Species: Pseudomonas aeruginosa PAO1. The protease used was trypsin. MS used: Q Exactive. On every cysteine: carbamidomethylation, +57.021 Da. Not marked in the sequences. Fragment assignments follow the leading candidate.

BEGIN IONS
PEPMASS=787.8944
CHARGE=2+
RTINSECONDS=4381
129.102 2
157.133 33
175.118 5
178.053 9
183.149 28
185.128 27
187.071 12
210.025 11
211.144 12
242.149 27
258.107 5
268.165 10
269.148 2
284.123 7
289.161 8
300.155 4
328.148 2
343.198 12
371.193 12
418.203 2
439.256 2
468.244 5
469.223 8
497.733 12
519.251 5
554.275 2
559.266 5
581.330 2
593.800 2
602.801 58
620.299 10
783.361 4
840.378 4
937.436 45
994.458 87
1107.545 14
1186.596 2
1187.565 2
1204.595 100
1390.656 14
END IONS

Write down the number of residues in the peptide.
15 residues.

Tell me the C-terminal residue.
R = arginine.

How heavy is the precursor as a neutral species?
1573.774 Da, which is the difference m/z − 1.00728 multiplied by 2.

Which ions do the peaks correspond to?
175.118 = y(1) +R, 289.161 = y(2) +N, 418.203 = y(3) +E, 519.251 = y(4) +T, 620.299 = y(5) +T, 783.361 = y(6) +Y, 840.378 = y(7) +G, 937.436 = y(8) +P, 469.223 = y(8)++, 994.458 = y(9) +G, 497.733 = y(9)++, 1107.545 = y(10) +I, 554.275 = y(10)++, 1204.595 = y(11) +P, 602.801 = y(11)++, 1390.656 = y(13) +GE, 185.128 = b(2) +AI, 242.149 = b(3) +G, 371.193 = b(4) +E, 468.244 = b(5) +P, 581.330 = b(6) +I, 1187.565 = y(11)-NH3, 593.800 = y(11)-H2O++, 157.133 = a(2), 343.198 = a(4), 183.149 = internal PI-CO, 187.071 = internal GE, 211.144 = internal PI, 268.165 = internal PIG, 284.123 = internal GEP, 300.155 = internal IGE

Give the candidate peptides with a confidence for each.
#1 AIGEPIGPGYTTENR 0.99

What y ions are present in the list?
y1, y2, y3, y4, y5, y6, y7, y8, y9, y10, y11 and y13.

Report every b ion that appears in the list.
b2, b3, b4, b5 and b6.

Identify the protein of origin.
DUF3168 domain-containing protein (DT376_10185, A0A367MCL5), residues 99 to 113 (shared; other genes: 2).

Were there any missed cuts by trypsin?
Zero missed sites.